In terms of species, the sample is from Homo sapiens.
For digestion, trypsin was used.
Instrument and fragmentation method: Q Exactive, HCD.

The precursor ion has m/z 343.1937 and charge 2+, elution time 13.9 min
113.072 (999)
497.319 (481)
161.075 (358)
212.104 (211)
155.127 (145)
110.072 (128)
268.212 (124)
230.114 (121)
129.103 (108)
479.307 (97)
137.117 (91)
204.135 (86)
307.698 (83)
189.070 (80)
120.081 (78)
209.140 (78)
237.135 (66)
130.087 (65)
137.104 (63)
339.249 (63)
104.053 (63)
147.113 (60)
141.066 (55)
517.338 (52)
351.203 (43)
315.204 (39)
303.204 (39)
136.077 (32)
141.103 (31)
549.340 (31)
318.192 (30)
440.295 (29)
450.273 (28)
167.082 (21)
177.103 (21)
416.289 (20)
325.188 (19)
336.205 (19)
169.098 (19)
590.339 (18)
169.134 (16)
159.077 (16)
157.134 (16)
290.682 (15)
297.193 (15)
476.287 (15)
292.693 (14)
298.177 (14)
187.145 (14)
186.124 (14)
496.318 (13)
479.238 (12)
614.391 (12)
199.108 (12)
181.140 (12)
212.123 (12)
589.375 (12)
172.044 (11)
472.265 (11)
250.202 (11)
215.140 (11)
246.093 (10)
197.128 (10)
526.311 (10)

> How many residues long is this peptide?
It contains 7 residues.

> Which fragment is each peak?
155.127 -> y1; 268.212 -> y2; 339.249 -> y3; 440.295 -> y4; 497.319 -> y5; 189.070 -> b2; 246.093 -> b3; 137.117 -> y1-H2O; 250.202 -> y2-H2O; 479.307 -> y5-H2O; 161.075 -> a2; 212.104 -> internal GTA-H2O; 230.114 -> internal GTA; 104.053 -> immonium M

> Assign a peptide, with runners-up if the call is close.
GMGTALK[Label:13C(6)15N(2)] (high)

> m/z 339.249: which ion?
The peak at m/z 339.249 belongs to y3, i.e. the last 3 residues (ALK), charge 1+.

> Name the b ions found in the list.
b2 and b3.